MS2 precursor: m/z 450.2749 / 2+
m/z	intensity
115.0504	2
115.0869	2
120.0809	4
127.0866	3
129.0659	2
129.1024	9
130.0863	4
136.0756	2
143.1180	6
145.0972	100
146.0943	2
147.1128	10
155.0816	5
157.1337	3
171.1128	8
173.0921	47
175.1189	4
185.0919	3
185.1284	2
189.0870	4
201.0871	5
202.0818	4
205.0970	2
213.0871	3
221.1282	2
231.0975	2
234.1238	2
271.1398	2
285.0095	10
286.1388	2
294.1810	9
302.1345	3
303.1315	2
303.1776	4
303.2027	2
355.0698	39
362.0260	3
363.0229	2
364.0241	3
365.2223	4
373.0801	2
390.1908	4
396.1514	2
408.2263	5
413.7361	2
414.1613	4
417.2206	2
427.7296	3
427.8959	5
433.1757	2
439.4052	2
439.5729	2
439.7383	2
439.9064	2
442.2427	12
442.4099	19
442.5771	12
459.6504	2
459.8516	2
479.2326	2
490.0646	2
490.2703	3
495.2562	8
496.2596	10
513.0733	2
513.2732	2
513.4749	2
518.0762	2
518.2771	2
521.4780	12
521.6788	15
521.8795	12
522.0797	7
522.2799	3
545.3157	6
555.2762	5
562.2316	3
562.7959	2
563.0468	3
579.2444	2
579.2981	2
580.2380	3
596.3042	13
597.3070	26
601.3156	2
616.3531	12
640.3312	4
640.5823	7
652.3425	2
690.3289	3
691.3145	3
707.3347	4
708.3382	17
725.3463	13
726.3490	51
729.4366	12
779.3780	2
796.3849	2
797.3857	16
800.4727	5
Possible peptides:
1. VALAK(gg)AGR - probable
Monoisotopic mass: 898.5348 Da; Precursor error: +0.4 ppm; Matched intensity: 9%; Species: Phaffia rhodozyma
Peak assignments:
729.4366	y6
616.3531	y5
171.1128	b2
143.1180	a2
545.3157	y4
800.4727	y7
303.1776	y3
365.2223	y6 2+
175.1189	y1
Further peaks fit a co-eluting peptide: TAETSNFK [z=2] - y1 147.1128, b2 173.0921, y2 294.1810, b3 302.1345, y3 408.2263, y4 495.2562, y5 596.3042, y6 725.3463, y7 796.3849

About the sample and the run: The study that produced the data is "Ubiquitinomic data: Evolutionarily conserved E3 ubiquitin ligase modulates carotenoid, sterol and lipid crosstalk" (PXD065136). Sample origin: Phaffia rhodozyma. Cleaved with trypsin. Instrument: Q Exactive HF-X (fragmentation by HCD).